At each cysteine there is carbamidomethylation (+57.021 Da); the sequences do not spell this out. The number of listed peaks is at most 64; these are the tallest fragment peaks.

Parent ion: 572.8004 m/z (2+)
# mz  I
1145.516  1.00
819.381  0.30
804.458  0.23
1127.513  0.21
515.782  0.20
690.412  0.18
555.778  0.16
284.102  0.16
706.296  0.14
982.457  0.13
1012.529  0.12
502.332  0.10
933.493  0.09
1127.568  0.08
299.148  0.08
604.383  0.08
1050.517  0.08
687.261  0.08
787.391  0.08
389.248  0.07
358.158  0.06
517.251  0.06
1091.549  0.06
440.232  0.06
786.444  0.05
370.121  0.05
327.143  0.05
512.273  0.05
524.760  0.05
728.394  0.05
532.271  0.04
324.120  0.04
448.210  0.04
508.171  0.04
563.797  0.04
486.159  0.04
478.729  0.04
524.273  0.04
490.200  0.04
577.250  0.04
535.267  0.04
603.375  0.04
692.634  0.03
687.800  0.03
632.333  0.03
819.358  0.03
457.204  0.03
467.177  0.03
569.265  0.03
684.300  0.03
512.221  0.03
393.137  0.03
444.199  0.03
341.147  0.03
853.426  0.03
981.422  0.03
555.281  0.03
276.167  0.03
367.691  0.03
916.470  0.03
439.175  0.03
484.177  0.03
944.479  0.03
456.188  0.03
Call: NPENSTLLTR 0.99
PTMs: none
Monoisotopic mass: 1143.5884 Da
Explained intensity: 24%
Bonds covered: 8 of 9
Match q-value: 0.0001
Protein: Triacylglycerol lipase 4 (TGL4, P36165)
Organism: Saccharomyces cerevisiae
Observed mass: 1143.586 Da
Order not fixed by the main ion series: T9-R10
Identified fragments: {"y7": 804.458, "y9²⁺": 515.782, "y6": 690.412, "y9-H2O": 1012.529, "y4": 502.332, "y8": 933.493, "y3": 389.248, "y7-H2O": 786.444, "b3-NH3": 324.120, "parent-H2O²⁺": 563.797, "y5": 603.375, "b3": 341.147, "y2": 276.167, "y8-NH3": 916.470}

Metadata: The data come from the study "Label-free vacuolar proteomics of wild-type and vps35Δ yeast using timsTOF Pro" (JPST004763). The sample comes from Saccharomyces cerevisiae. Vacuoles were isolated from wild-type and vps35 deletion Saccharomyces cerevisiae grown to stationary phase and analysed by label-free proteomics. The aim was to identify retromer cargoes that accumulate in vacuoles when the retromer subunit Vps35 is missing. The sample: strain: BY4741; material: isolated vacuoles; genotype: vps35 deletion; time: stationary phase. The sample was digested using trypsin. Spectra from timsTOF Pro.